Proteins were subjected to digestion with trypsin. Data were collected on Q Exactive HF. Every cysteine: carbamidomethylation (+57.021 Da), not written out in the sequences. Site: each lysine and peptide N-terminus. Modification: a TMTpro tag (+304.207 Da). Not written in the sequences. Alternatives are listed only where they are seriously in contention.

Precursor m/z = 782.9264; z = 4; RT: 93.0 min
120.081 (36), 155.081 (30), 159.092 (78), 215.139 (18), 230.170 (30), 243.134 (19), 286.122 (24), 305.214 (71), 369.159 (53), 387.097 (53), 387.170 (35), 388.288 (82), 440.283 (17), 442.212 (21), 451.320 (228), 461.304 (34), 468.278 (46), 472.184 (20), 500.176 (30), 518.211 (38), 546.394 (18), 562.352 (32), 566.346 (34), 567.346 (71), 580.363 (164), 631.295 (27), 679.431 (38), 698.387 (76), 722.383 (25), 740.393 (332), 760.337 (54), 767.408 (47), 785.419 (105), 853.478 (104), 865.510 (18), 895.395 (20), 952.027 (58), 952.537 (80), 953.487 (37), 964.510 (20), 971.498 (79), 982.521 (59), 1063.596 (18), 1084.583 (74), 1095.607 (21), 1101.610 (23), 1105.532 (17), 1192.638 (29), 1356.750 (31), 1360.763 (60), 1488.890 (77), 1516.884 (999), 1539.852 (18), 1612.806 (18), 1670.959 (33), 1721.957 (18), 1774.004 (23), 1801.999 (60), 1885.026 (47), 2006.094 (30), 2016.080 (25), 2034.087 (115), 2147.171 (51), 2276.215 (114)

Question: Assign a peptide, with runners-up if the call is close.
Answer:
1. YVMSWIKPGMTMIEICEK - 99%

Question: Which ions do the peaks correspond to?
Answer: 155.081 int PG, 159.092 imm(W), 215.139 int IE-28, 243.134 int IE, 286.122 int PGM, 305.214 whole tag, 387.170 int PGMT, 440.283 a(1), 451.320 y(1), 468.278 b(1), 518.211 int PGMTM, 546.394 int IK, 562.352 y(2)-18, 567.346 b(2), 580.363 y(2), 631.295 int PGMTMI, 698.387 b(3), 722.383 y(3)-18, 740.393 y(3), 767.408 b(4)-18, 785.419 b(4), 853.478 y(4), 952.027 b(11)^2, 952.537 b(11)^2 isotope, 953.487 b(5)-18, 964.510 y(5)-18, 971.498 b(5), 982.521 y(5), 1084.583 b(6), 1095.607 y(6), 1488.890 a(7), 1516.884 b(7), 1612.806 y(11), 1670.959 b(9), 1774.004 a(10), 1801.999 b(10), 1885.026 b(11)-18, 2006.094 a(12), 2016.080 b(12)-18, 2034.087 b(12), 2147.171 b(13), 2276.215 b(14)

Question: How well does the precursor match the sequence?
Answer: theoretical_mz=782.9264; error=0.0 ppm.

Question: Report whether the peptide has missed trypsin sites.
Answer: No.

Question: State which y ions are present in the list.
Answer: y1, y2, y3, y4, y5, y6 and y11.